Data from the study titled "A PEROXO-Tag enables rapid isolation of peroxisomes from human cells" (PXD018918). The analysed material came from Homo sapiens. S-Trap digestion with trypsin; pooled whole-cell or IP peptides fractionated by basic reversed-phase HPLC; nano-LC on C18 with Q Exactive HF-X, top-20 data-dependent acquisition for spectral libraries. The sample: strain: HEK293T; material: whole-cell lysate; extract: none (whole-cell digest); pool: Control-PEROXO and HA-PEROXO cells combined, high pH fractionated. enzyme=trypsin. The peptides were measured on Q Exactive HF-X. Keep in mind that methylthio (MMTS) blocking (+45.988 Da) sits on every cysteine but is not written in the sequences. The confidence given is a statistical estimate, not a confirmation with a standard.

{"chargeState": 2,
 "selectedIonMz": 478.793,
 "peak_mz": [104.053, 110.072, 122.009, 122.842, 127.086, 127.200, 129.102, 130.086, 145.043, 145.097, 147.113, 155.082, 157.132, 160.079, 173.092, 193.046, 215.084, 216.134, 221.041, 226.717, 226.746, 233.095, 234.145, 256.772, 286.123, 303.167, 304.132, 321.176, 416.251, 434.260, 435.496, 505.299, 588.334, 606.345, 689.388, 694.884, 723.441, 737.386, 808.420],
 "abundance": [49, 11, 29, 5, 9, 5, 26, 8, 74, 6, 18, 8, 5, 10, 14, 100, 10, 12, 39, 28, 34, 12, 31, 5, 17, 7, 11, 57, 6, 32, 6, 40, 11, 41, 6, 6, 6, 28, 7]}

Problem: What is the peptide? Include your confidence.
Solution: KPLPSISSK
Posterior probability: 0.99

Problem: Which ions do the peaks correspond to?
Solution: 129.102 [y(1)-H2O+] | 130.086 [y(1)-NH3+] | 147.113 [y(1)+] | 216.134 [y(2)-H2O+] | 234.145 [y(2)+] | 303.167 [y(3)-H2O+] | 321.176 [y(3)+] | 416.251 [y(4)-H2O+] | 434.260 [y(4)+] | 723.441 [b(7)+]